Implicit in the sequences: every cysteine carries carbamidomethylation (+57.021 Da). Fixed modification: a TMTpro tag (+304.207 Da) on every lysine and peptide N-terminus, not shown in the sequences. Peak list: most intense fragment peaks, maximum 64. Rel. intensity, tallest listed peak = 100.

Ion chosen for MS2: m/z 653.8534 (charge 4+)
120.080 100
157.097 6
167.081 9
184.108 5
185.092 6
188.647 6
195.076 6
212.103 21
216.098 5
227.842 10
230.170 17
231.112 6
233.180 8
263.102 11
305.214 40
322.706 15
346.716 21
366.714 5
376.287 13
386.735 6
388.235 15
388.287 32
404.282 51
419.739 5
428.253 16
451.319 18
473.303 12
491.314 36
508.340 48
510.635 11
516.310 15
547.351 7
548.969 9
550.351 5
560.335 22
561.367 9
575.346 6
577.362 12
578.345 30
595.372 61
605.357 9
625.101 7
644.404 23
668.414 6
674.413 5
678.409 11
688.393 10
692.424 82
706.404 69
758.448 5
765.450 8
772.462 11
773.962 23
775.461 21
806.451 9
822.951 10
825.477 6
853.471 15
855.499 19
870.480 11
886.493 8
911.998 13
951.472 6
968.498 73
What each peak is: [(120.080, "immonium F"), (692.424, "y4"), (968.498, "b6"), (706.404, "b4"), (595.372, "y3"), (404.282, "b1"), (508.340, "y2"), (305.214, "tag ion"), (491.314, "b2"), (578.345, "b3"), (644.404, "PNK internal"), (773.962, "y9-H3PO4++"), (560.335, "b3-H2O"), (346.716, "y4++"), (775.461, "y5-H3PO4"), (212.103, "PN internal"), (451.319, "y1"), (853.471, "b5"), (388.235, "y5-H3PO4++"), (911.998, "b11-H3PO4++"), (376.287, "a1"), (577.362, "y3-H2O"), (473.303, "b2-H2O"), (678.409, "a4"), (772.462, "PNKQ internal"), (870.480, "b10++"), (263.102, "FD internal"), (688.393, "b4-H2O"), (822.951, "y9++"), (561.367, "KQ internal"), (167.081, "PS-H2O internal"), (806.451, "b9++"), (548.969, "y9+++"), (547.351, "NK internal"), (185.092, "PS internal"), (825.477, "a5"), (157.097, "PS-CO internal"), (668.414, "y7-H3PO4++"), (951.472, "b6-NH3"), (674.413, "y4-H2O"), (184.108, "PN-CO internal"), (550.351, "a3"), (216.098, "SQ internal")]
Best hit: VSSQFDPNKQT[+79.9663]PSGK 0.99
Modified residues: phosphorylation on T11; Elemental formula: C93[13C]21H186N23[15N]6O37P; Monoisotopic mass: 2611.3829 Da; Precursor error: +0.6 ppm; Explained intensity: 82%; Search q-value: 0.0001; Source protein: Exosome complex component 10 (EXOSC10, Q01780); Protein positions: 836-850; Taxon: Homo sapiens; Measured neutral mass: 2611.384 Da; Order taken from the database: P7-K9

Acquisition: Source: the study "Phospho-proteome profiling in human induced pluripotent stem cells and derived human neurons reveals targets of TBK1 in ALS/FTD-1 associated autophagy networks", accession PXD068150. The specimen is from Homo sapiens. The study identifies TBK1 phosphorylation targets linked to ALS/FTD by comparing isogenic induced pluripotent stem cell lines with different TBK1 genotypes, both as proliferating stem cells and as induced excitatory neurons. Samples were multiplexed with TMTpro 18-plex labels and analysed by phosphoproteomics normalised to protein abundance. The sample: method: TMTpro 18-plex, Orbitrap HCD MS2. For digestion, trypsin was used. Tandem mass spectra were obtained by HCD.